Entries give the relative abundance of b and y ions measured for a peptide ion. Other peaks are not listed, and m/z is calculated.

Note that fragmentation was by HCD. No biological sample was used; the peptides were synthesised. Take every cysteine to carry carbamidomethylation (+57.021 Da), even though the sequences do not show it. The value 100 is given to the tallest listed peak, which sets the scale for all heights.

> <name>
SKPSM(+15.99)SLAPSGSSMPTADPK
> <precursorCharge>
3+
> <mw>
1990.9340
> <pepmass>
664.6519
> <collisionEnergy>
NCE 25
                 M/Z    RelativeIntensity                  Ion
==============================================================
             147.113                    3                   y1
             216.134                   17                   b2
             244.166                   69                   y2
             314.669                   11                 y6^2
             359.193                    3                   y3
             374.189                    2                 b7^2
             409.707                    5                 b8^2
             458.234                    4                 b9^2
             501.750                    2                b10^2
             530.261                    5                b11^2
             531.277                    4                   y5
             573.777                    5                b12^2
             587.774                   81                y12^2
             617.293                    8                b13^2
             623.293                    8                y13^2
             628.330                  100                   y6
             634.286                    5                   b6
             682.813                    5                b14^2
             747.371                   11                   b7
             759.371                   16                   y7
             818.408                   69                   b8
             846.403                   16                   y8
             874.895                    4                b18^2
             888.911                    6                y18^2
             933.435                    9                   y9
             990.456                   12                  y10
            1059.514                    4                  b11
            1077.488                   10                  y11
            1146.546                    2                  b12
            1174.541                   16                  y12
            1233.578                    6                  b13
            1364.618                    8                  b14

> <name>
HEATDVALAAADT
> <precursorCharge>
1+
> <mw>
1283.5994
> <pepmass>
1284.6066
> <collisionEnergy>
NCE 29
                 M/Z    RelativeIntensity                  Ion
==============================================================
             267.109                   23                   b2
             338.146                   11                   b3
             439.194                    9                   b4
             554.221                   43                   b5
             561.288                    2                   y6
             653.289                   64                   b6
             724.326                   84                   b7
             837.410                   85                   b8
             908.447                  100                   b9
             979.484                   80                  b10
            1050.521                   46                  b11
            1147.548                    4                  y12
            1165.548                   41                  b12

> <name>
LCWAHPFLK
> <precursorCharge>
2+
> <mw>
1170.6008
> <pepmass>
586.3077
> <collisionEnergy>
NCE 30
                 M/Z    RelativeIntensity                  Ion
==============================================================
             147.113                   20                   y1
             260.197                   10                   y2
             274.122                   58                   b2
             407.265                    8                   y3
             449.750                    9                 y7^2
             460.201                    6                   b3
             504.318                   62                   y4
             529.766                   53                 y8^2
             531.238                    5                   b4
             641.377                   24                   y5
             668.297                   14                   b5
             712.414                   35                   y6
             898.493                  100                   y7
             912.419                    8                   b7
            1025.503                   10                   b8
            1058.524                   14                   y8